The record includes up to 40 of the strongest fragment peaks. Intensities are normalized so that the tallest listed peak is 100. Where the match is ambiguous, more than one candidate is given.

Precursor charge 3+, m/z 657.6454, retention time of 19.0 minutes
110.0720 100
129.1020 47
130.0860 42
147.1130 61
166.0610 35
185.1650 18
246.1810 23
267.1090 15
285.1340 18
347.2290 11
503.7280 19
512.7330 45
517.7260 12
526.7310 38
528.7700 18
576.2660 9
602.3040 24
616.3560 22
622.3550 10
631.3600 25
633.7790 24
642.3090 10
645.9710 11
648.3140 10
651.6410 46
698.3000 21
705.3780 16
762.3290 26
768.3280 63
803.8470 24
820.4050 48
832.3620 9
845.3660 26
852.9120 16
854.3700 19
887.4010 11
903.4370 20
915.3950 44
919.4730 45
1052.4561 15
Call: (fo)-HTTERDFHVDEQTTVK
Certainty: very likely
Matched intensity: 81%; Backbone bonds with an ion: 12 of 15; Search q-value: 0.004; Protein match: Alpha-1-antiproteinase (SERPINA1, P34955); Location: 224-239; Species: Bos taurus; Measured neutral mass: 1969.914 Da
Ions assigned:
m/z 110.0720: immonium H
m/z 129.1020: y1-18
m/z 130.0860: y1-17
m/z 147.1130: y1
m/z 166.0610: b1
m/z 246.1810: y2
m/z 267.1090: b2
m/z 285.1340: FH internal
m/z 347.2290: y3
m/z 517.7260: b8-18^2
m/z 526.7310: b8^2
m/z 528.7700: y9^2
m/z 576.2660: b9^2
m/z 602.3040: y10^2
m/z 633.7790: b10^2
m/z 651.6410: parent-18^3
m/z 698.3000: b11^2
m/z 705.3780: y6
m/z 762.3290: b12^2
m/z 768.3280: b6
m/z 803.8470: b13-18^2
m/z 820.4050: y7
m/z 852.9120: y14^2
m/z 854.3700: b14-18^2
m/z 887.4010: a7
m/z 903.4370: y15^2
m/z 915.3950: b7
m/z 919.4730: y8
m/z 1052.4561: b8

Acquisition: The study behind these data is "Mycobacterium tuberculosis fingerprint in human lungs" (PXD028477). Species in the dataset: Homo sapiens and Mycobacterium tuberculosis H37Rv. Experimental condition: material: exhaled breath condensate; extract: total protein, trypsin digest. Peptides were produced with trypsin as the protease. Analysis was carried out on Q Exactive HF-X.